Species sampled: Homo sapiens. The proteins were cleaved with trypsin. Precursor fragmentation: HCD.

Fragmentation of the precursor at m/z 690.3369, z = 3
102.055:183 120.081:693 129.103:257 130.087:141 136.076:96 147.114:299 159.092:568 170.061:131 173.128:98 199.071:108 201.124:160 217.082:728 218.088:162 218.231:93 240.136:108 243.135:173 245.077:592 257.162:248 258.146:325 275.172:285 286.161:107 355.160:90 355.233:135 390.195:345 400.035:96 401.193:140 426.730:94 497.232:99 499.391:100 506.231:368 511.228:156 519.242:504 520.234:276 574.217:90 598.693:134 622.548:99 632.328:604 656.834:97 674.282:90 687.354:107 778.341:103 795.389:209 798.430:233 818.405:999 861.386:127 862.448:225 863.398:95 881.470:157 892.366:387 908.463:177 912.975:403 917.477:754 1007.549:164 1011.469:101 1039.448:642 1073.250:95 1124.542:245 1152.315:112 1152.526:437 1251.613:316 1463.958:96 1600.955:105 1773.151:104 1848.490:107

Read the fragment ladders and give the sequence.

The neutral mass of the precursor (m/z 690.3369, 3+) is 2067.989 Da.

We read the y series from the C-terminus, starting from water plus a proton (19.018):
y1 147.114: +128.096 = K
y2 275.172: +128.058 = Q
y3 390.195: +115.023 = D
y4 519.242: +129.047 = E
y5 632.328: +113.086 = L/I
y6 818.405: +186.077 = W
y7 917.477: +99.072 = V
Final y -> MH+: 1151.52 = an unassigned stretch

b ladder from the N-terminus, baseline proton = 1.007:
b2 245.077: +244.070 = possibly D + E, or M(+15.99) + P (order not shown)
b(n) 778.341: +533.264 = an unassigned stretch
b(n) 892.366: +114.025 = N
b(n) 1039.448: +147.082 = F
b(n) 1152.526: +113.078 = L/I
b(n) 1251.613: +99.087 = V

Reading, N- to C-terminus: [gap 244.070][gap 533.264]NFLVWLEDQK (unresolved stretches are given as masses). Each L may be isoleucine.

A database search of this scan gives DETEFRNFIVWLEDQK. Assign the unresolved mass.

244.070 Da is DE, whose residues add up to 244.070.
533.264 Da is TEFR, whose residues add up to 533.260.
The whole peptide comes to 2067.990 Da, against 2067.989 measured.

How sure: 99%
Ions assigned: 102.055 is immonium E, 120.081 is immonium F, 129.103 is y1-H2O, 130.087 is y1-NH3, 147.114 is y1, 159.092 is immonium W, 217.082 is a2, 218.088 is a2 isotope, 243.135 is internal LE, 245.077 is b2, 257.162 is y2-H2O, 258.146 is y2-NH3, 275.172 is y2, 390.195 is y3, 401.193 is y6-NH3^2+, 511.228 is b8-H2O^2+, 519.242 is y4, 520.234 is b8^2+, 632.328 is y5, 778.341 is b6, 818.405 is y6, 862.448 is y13^2+, 892.366 is b7, 912.975 is y14^2+, 917.477 is y7, 1039.448 is b8, 1124.542 is a9, 1152.526 is b9, 1251.613 is b10